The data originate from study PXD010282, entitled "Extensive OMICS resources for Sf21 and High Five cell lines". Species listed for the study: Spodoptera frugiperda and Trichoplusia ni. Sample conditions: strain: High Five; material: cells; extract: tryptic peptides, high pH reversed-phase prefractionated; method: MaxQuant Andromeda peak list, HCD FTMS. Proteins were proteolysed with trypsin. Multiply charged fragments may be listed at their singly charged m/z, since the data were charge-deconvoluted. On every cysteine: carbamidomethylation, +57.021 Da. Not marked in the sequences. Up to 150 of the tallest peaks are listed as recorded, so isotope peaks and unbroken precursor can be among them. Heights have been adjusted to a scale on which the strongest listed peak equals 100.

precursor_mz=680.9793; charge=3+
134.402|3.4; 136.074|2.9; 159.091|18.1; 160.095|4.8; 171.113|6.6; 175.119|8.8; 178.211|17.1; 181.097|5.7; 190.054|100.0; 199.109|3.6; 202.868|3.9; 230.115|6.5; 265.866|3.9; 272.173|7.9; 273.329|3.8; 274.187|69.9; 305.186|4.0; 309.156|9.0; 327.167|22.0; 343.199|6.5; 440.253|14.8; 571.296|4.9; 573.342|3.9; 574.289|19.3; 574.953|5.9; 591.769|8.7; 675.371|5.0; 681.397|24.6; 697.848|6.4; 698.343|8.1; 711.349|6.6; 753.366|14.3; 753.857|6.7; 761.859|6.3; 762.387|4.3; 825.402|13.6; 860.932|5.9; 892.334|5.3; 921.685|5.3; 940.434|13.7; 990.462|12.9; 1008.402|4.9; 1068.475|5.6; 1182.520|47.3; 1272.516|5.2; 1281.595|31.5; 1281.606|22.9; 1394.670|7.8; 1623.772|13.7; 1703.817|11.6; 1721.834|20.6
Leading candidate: [+42.0106]-M[+15.9949]MPTQLVNQDNHANDVR
Reliability: 95%
Other candidates: [+42.0106]-MM[+15.9949]PTQLVNQDNHANDVR, probability 5%
Monoisotopic mass: 2039.9153 Da
Error: +0.4 ppm
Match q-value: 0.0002
Measured neutral mass: 2039.916 Da
Order taken from the database: A13-D15
Assigned peaks (top candidate): [(171.113, "int PT-CO"), (175.119, "y1+"), (181.097, "int PT-H2O"), (190.054, "b1+"), (199.109, "int PT"), (230.115, "int TQ"), (274.187, "y2+"), (309.156, "int PTQ-H2O"), (327.167, "int PTQ"), (343.199, "int TQL"), (440.253, "int PTQL"), (574.289, "y5+"), (591.769, "y10++"), (697.848, "y12++"), (711.349, "y6+"), (753.366, "y13-NH3++"), (761.859, "y13++"), (825.402, "y7+"), (860.932, "y15++"), (940.434, "y8+"), (1068.475, "y9+"), (1182.520, "y10+"), (1281.595, "y11+"), (1394.670, "y12+"), (1623.772, "y14+"), (1703.817, "y15-NH3+")]